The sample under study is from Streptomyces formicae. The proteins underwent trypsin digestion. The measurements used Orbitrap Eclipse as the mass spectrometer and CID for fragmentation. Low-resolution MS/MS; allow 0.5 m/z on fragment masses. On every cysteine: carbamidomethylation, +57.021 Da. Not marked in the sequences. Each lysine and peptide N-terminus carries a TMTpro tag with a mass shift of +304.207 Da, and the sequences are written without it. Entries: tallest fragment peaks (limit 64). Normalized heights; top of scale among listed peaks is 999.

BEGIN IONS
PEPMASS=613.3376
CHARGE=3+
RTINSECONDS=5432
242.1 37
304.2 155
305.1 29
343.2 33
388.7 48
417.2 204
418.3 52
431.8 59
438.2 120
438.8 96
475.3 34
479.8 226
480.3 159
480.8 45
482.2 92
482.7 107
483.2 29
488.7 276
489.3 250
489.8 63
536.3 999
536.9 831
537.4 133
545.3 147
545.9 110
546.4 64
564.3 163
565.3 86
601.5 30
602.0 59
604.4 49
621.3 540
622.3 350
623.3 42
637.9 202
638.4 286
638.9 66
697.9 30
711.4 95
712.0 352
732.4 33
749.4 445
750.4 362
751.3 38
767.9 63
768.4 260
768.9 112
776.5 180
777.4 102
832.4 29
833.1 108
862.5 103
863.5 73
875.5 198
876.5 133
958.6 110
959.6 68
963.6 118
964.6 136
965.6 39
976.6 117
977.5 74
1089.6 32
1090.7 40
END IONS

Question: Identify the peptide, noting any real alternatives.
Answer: GIADDVTLQGFLER [99%]

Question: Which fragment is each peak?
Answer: y2+ 304.2 | y3+ 417.2 | y4+ 564.3 | y5+ 621.3 | y6+ 749.4 | y7+ 862.5 | y7++ 431.8 | y8+ 963.6 | y8++ 482.7 | b2+ 475.3 | b5+ 776.5 | b6+ 875.5 | b6++ 438.2 | b7+ 976.6 | b7++ 488.7 | b8+ 1089.6 | b8++ 545.3 | b11++ 711.4 | b12++ 768.4 | b13++ 832.4 | y5-NH3+ 604.4 | y6-NH3+ 732.4 | b7-H2O+ 958.6 | b7-H2O++ 479.8 | b8-H2O++ 536.3 | b10++ or y11-H2O++ 637.9 | y3+ isotope 418.3 | b5+ isotope 777.4 | y7+ isotope 863.5 | b6+ isotope 876.5 | b7-H2O+ isotope 959.6 | b7+ isotope 977.5

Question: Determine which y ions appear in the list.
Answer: y2, y3, y4, y5, y6, y7 and y8.

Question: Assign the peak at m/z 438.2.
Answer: Identity of m/z 438.2: b6++ - the first 6 residues (GIADDV), charge 2+.